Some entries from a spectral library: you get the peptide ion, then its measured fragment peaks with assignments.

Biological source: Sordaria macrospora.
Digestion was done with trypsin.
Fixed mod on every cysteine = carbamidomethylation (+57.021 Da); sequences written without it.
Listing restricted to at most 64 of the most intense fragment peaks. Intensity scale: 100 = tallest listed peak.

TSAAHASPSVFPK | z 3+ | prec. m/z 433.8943
(1198.623, 33) y12
(999.498, 25)
(969.507, 5) y9
(955.465, 16)
(884.466, 10)
(868.423, 6)
(832.457, 45) y8
(808.394, 11)
(790.389, 5)
(774.339, 4)
(761.424, 25) y7
(726.357, 10)
(703.358, 4)
(674.385, 28) y6
(626.289, 4) b7
(593.793, 42)
(593.291, 5)
(577.335, 14) y5
(556.296, 12) y11(2+)
(525.241, 15)
(520.779, 10) y10(2+)
(500.754, 7)
(485.262, 30) y9(2+)
(476.257, 5) y9-H2O(2+)
(468.215, 4) b5
(462.749, 11)
(450.225, 4)
(438.209, 22)
(431.228, 5) int PSVF
(420.894, 4)
(420.200, 6)
(391.233, 26) y3
(367.173, 13) int SAAH
(351.178, 9) int AAHA
(337.696, 13) y6(2+)
(333.155, 5)
(305.135, 4)
(301.791, 9)
(296.133, 5) int HAS
(280.140, 20) int AAH
(259.165, 10)
(249.159, 6)
(244.165, 100) y2
(226.155, 21) y2-H2O
(217.133, 7)
(209.104, 18) int AH
(189.087, 25) b2
(185.093, 7) int SP
(175.119, 12)
(171.077, 8) b2-H2O
(161.092, 48) a2
(159.092, 6)
(159.077, 7) int SA
(147.113, 22) y1
(143.082, 14) int AA
(141.102, 7)
(136.076, 26)
(129.102, 43) y1-H2O
(120.081, 60) immonium F
(116.071, 22)
(110.071, 47) immonium H
(102.055, 4)
(98.985, 16)
(98.060, 8)
Certainty: 99%